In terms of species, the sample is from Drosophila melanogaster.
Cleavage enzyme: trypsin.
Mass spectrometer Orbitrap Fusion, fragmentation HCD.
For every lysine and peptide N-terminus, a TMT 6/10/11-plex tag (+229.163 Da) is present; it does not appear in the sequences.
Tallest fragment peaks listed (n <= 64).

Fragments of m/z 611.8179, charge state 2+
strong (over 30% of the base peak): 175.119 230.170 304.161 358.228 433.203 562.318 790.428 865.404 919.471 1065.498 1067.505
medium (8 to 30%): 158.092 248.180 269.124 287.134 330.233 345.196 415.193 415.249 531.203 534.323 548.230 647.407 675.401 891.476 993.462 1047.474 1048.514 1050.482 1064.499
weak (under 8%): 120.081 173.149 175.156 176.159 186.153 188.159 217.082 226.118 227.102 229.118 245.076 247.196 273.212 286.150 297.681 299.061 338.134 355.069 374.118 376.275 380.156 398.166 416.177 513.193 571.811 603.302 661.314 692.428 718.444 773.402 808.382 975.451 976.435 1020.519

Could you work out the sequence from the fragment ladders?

The precursor sits at m/z 611.8179 with charge 2+, so the neutral mass is 1221.621 Da.

For the y series, read from the C-terminus and start from water plus a proton (19.018):
y1 175.119: +156.101 = R
y2 304.161: +129.042 = E
y3 433.203: +129.042 = E
y4 548.230: +115.027 = D
y5 661.314: +113.084 = L/I
y6 808.382: +147.068 = F
y7 865.404: +57.022 = G
What remains between the final y ion and the whole peptide (MH+)? 357.22 = Q with the terminal +229.16

b series read N-terminus first; origin at a proton (1.007):
b1 358.228: +357.221 = Q with the terminal +229.16
b2 415.249: +57.021 = G
b3 562.318: +147.069 = F
b4 675.401: +113.083 = L/I
b5 790.428: +115.027 = D
b6 919.471: +129.043 = E
b7 1048.514: +129.043 = E
Final b -> MH+ less water: 156.10 = R

Spectrum assigned to QGFIDEER (calc. 1221.619 Da). These steps cannot tell L from I.

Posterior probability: 99%
Ions assigned: y1 (175.119) | y2 (304.161) | y3 (433.203) | y4 (548.230) | y5 (661.314) | y6 (808.382) | y7 (865.404) | b1 (358.228) | b2 (415.249) | b3 (562.318) | b4 (675.401) | b5 (790.428) | b6 (919.471) | b7 (1048.514) | y1-17 (158.092) | y2-18 (286.150) | y2-17 (287.134) | y3-18 (415.193) | y3-17 (416.177) | y4-17 (531.203) | b5-17 (773.402) | a1 (330.233) | a3 (534.323) | a4 (647.407) | a6 (891.476) | a7 (1020.519) | prec-17(2+) (603.302) | internal-DE-28 (217.082) | internal-ID (229.118) | internal-DE (245.076) | internal-DEE (374.118) | F immonium (120.081) | tag ion (230.170)